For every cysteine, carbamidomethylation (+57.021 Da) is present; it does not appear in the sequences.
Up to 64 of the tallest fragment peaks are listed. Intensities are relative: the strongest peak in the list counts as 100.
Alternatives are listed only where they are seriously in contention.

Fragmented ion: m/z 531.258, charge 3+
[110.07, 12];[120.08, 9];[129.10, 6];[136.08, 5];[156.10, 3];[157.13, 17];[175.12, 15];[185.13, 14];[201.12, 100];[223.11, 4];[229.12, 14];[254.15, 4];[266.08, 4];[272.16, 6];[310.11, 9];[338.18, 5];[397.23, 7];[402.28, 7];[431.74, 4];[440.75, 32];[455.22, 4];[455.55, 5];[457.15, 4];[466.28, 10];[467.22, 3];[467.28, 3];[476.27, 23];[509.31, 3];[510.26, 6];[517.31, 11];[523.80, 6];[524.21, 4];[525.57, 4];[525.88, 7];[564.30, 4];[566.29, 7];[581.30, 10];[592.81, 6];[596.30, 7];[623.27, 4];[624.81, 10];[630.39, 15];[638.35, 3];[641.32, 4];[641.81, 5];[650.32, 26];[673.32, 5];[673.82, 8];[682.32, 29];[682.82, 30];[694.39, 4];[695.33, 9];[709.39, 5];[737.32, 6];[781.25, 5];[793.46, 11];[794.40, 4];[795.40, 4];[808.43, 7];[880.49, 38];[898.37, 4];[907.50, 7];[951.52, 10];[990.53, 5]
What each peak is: 175.12 y1 | 338.18 y2 | 466.28 y3 | 581.30 y4 | 694.39 y5 | 808.43 y6 | 907.50 y7 | 596.30 y9++ | 624.81 y10++ | 682.32 y11++ | 455.22 y11+++ | 229.12 b2 | 898.37 b8 | 990.53 y8-CH4SO | 564.30 y9-CH4SO++ | 592.81 y10-CH4SO++ | 650.32 y11-CH4SO++ | 673.32 y11-H2O++ | 673.82 y11-NH3++ | 201.12 a2 | 310.11 internal DGH | 457.15 internal DGHM[Oxidation] | 110.07 immonium H | 136.08 immonium Y | 455.55 y11+++ iso1 | 682.82 y11++ iso1
Call: DIDGHM[Oxidation]VNLDKYR, 99%
Modified residues: oxidation on M6
Share of listed intensity explained: 52%
Protein match: Phospholipid hydroperoxide glutathione peroxidase GPX4 (GPX4, P36969)
Position in protein: 48-60
Organism: Homo sapiens
Residues the ladder does not order: D1-I2, H5-M6

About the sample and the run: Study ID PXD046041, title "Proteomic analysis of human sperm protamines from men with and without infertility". Sample organism: Homo sapiens. Sample details: material: sperm; extract: acid-extracted protamines, gel bands of protamine 1 and 2. The protease here was trypsin. Instrument for these spectra: Orbitrap Fusion Lumos.